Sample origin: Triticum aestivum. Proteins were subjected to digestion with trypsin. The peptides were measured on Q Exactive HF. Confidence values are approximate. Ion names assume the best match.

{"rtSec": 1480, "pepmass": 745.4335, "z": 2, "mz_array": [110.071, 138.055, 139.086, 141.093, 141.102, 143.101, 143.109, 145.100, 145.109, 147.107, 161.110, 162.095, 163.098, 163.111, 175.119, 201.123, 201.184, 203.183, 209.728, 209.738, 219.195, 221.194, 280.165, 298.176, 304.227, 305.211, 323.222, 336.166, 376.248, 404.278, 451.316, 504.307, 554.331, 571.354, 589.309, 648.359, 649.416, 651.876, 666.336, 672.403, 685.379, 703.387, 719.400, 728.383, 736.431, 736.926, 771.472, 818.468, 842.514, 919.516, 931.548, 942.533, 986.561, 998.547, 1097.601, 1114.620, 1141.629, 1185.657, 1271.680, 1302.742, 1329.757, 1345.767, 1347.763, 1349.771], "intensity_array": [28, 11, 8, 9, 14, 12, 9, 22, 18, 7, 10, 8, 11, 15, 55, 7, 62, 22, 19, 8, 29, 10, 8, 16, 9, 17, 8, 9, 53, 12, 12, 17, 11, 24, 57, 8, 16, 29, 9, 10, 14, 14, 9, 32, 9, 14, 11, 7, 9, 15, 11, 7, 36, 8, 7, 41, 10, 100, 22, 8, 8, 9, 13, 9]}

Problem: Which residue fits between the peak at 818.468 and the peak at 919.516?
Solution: The interval measures 101.048 and matches threonine (T), residue mass 101.048.

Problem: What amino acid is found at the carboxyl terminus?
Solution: R, that is, arginine.

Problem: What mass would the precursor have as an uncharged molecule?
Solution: 1488.852 Da, the result of (m/z minus 1.00728) times 2.

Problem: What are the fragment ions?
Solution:
175.119 y(1) +R
571.354 y(5)
672.403 y(6) +T
771.472 y(7) +V
842.514 y(8) +A
986.561 y(10) +GS
1114.620 y(11) +Q
376.248 b(1) +(+304.21)-A
504.307 b(2) +Q
648.359 b(4) +GS
719.400 b(5) +A
818.468 b(6) +V
919.516 b(7) +T
554.331 y(5)-NH3
1097.601 y(11)-NH3
998.547 b(8)-H2O
736.431 precursor-H2O(2+)
736.926 precursor-NH3(2+)
280.165 internal VTP-H2O
298.176 internal VTP
305.211 intact tag

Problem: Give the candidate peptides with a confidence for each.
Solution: (+304.21)-AQGSAVTPVTVR, high